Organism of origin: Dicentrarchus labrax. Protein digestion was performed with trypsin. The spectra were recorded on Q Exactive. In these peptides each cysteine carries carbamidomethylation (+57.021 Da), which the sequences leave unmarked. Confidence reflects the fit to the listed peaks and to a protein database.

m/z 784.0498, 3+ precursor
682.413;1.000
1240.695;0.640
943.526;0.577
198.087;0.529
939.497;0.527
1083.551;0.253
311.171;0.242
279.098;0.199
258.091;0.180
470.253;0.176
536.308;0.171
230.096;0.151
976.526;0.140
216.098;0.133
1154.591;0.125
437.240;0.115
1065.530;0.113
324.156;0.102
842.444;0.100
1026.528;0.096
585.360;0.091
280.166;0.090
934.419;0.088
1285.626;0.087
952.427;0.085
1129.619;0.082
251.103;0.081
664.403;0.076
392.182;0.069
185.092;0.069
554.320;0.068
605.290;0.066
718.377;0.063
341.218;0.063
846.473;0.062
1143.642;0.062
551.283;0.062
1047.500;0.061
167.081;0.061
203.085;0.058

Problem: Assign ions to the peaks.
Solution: 585.360 (y5) | 682.413 (y6 +P) | 842.444 (y7 +C) | 939.497 (y8 +P) | 470.253 (y8²⁺) | 1026.528 (y9 +S) | 1083.551 (y10 +G) | 1154.591 (y11 +A) | 1285.626 (y12 +M) | 279.098 (b2 +YD) | 392.182 (b3 +L) | 952.427 (b9) | 664.403 (y6-H2O) | 934.419 (b9-H2O) | 1047.500 (b10-H2O) | 251.103 (a2) | 167.081 (SP-H2O internal) | 185.092 (SP internal) | 198.087 (AGS-H2O internal) | 203.085 (MA internal) | 216.098 (AGS internal) | 230.096 (PC-CO internal) | 258.091 (PC internal) | 324.156 (PPE internal) | 437.240 (PPEL internal) | 536.308 (PPELV internal)

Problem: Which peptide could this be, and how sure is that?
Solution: YDLSSVETGIMAGSPCPPELVK
P(correct): 0.99

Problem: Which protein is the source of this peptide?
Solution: Medium-chain acyl-CoA ligase ACSF2, mitochondrial (acsf2, A0A8C4DG55), residues 366 to 387.

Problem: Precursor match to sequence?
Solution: The m/z calculates to 784.0484, so the error is +1.8 ppm.